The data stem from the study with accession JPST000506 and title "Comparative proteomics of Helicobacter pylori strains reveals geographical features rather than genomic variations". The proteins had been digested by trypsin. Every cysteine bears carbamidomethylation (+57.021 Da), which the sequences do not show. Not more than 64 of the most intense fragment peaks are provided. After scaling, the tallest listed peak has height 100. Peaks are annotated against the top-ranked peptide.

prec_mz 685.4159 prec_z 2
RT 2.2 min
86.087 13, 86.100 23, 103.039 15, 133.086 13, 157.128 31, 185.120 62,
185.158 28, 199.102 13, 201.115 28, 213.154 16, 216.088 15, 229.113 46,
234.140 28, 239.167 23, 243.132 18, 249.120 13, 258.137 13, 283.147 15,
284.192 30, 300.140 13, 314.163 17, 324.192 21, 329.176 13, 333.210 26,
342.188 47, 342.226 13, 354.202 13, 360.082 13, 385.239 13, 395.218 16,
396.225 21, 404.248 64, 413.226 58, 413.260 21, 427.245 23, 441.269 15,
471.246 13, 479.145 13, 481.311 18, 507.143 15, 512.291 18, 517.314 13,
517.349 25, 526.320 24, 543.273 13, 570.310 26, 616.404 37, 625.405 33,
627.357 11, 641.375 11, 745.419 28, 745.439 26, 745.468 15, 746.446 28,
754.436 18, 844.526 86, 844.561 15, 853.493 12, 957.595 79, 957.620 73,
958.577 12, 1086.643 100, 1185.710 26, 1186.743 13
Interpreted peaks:
- 234.140: y2
- 284.192: b3
- 333.210: y3
- 404.248: y4
- 441.269: int(VELV)
- 471.246: int(ELVE)
- 526.320: b5
- 616.404: y6
- 641.375: y12-NH3 2+
- 745.439: y7
- 754.436: b7
- 844.526: y8
- 853.493: b8
- 957.595: y9
- 1086.643: y10
- 1185.710: y11
Candidates:
1. ALVELVEVLAVSK	99%
Mods: none
Molecular formula: C63H112N14O19
Calculated monoisotopic mass: 1368.8228 Da
Mass error: -4.1 ppm
Bond coverage: 10 of 12
Source protein: Large ribosomal subunit protein bL21 (rplU, P56046)
Position in protein: 32-44
Taxon: Helicobacter pylori
Order taken from the database: A1-L2, S12-K13